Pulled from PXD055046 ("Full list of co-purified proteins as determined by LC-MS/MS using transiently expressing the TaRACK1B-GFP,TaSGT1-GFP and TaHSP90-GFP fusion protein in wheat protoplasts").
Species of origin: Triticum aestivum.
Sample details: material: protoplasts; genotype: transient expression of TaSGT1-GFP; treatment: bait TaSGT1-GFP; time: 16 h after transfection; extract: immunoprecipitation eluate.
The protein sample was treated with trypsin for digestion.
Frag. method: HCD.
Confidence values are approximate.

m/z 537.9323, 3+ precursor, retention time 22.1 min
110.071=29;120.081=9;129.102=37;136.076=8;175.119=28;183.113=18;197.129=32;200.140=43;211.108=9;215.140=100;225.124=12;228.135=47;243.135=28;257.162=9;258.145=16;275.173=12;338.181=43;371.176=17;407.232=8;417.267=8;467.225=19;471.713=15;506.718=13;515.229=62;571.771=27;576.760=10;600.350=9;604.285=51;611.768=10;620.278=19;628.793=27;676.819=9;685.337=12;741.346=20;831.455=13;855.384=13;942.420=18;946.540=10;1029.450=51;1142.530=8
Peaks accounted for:
175.119 y1 +R
338.181 y2 +Y
467.225 y3 +E
604.285 y4 +H
741.346 y5 +H
371.176 y5++
855.384 y6 +N
942.420 y7 +S
471.713 y7++
1029.450 y8 +S
515.229 y8++
1142.530 y9 +I
571.771 y9++
628.793 y10++ +N
685.337 y11++ +L
243.135 b2 +EL
506.718 y8-NH3++
620.278 y10-NH3++
676.819 y11-NH3++
225.124 b2-H2O
215.140 a2
200.140 int(LN-CO)
228.135 int(LN)
110.071 imm. H
136.076 imm. Y
Peptide call: ELLNISSNHHEYR (99%)
Mods: none
Elemental formula: C69H106N22O23
Theoretical neutral mass: 1610.7801 Da
Mass error: -3.1 ppm
Matched intensity: 78%
Bond coverage: 11 of 12
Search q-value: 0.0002
Observed mass: 1610.775 Da
Residues the ladder does not order: E1-L2